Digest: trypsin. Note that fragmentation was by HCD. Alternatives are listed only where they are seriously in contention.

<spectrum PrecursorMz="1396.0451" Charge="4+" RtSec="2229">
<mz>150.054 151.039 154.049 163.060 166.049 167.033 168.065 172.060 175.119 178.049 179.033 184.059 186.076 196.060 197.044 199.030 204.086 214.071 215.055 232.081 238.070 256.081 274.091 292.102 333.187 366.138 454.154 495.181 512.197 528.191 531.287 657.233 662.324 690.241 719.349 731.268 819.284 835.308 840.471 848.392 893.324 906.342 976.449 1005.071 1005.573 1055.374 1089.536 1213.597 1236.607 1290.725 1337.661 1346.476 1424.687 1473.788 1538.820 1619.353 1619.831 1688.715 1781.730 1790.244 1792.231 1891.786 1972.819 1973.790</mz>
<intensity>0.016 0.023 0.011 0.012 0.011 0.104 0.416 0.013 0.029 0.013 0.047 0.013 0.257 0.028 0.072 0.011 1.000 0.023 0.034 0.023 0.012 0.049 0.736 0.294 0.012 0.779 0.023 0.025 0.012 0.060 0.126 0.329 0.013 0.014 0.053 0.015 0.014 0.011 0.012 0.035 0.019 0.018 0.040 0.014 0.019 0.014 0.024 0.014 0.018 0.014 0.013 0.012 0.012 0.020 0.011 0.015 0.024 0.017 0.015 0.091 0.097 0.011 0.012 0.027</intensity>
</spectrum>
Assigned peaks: 175.119 is y1 +R, 333.187 is y3 +SA, 531.287 is y5 +PT, 662.324 is y6 +M, 719.349 is y7 +G, 848.392 is y8 +E, 976.449 is y9 +Q, 1089.536 is y10 +L, 1236.607 is y11 +F, 1424.687 is y13 +ST, 835.308 is b7, 906.342 is b8 +A, 168.065 is oxonium HexNAc-2H2O, 186.076 is oxonium HexNAc-H2O, 204.086 is oxonium HexNAc, 274.091 is oxonium NeuAc-H2O, 292.102 is oxonium NeuAc, 366.138 is oxonium HexHexNAc, 528.191 is oxonium Hex2HexNAc, 657.233 is oxonium HexHexNAcNeuAc, 1790.244 is Y1(2+), 1891.786 is Y2(2+)
First choice: SC[+57.0215]GEC[+57.0215]IQAGPNC[+57.0215]GWC[+57.0215]TNSTFLQEGMPTSAR plus an N-glycan near 2205 Da; its composition is open
How sure: 0.90
Precursor neutral mass: 5580.151 Da